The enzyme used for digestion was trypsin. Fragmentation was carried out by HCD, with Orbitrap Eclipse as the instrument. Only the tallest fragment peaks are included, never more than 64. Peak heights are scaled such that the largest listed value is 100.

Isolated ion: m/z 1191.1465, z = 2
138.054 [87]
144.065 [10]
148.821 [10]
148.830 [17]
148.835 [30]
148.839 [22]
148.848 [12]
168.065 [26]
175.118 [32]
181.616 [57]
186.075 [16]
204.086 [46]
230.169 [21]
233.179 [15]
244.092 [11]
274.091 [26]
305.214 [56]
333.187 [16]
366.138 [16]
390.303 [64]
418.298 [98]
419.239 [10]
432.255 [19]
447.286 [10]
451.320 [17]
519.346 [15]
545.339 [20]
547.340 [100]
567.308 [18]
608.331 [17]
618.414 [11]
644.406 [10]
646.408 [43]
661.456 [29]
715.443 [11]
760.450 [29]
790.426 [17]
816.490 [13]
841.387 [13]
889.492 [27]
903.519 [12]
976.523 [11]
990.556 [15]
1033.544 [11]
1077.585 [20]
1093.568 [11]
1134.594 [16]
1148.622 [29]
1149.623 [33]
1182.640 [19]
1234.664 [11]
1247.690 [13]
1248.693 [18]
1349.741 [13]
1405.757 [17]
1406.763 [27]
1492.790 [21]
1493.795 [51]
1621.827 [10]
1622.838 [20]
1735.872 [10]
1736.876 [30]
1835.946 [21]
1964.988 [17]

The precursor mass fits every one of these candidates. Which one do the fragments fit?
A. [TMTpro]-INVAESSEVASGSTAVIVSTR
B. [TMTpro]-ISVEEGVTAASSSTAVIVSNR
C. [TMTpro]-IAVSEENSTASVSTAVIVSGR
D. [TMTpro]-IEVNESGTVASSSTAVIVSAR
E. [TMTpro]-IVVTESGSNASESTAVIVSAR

[TMTpro]-IEVNESGTVASSSTAVIVSAR (D). Matched b and y ions per candidate: 7 for A, 3 for B, 5 for C, 24 for D and 10 for E.

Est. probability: 99%
Assignments: {"547.340": "b2", "418.298": "b1", "390.303": "a1", "305.214": "tag ion", "646.408": "b3", "1149.623": "y12 M+1", "175.118": "y1", "760.450": "b4", "1148.622": "y12", "1406.763": "y15 M+1", "889.492": "b5", "1492.790": "y16", "1077.585": "y11", "545.339": "y5", "432.255": "y4", "1248.693": "y13 M+1", "1405.757": "y15", "1134.594": "b8", "333.187": "y3", "990.556": "y10", "519.346": "a2", "1247.690": "y13", "816.490": "y8", "903.519": "y9", "244.092": "internal NE", "715.443": "y7", "976.523": "b6", "1033.544": "b7", "618.414": "a3", "1735.872": "y18", "644.406": "y6", "1621.827": "y17"}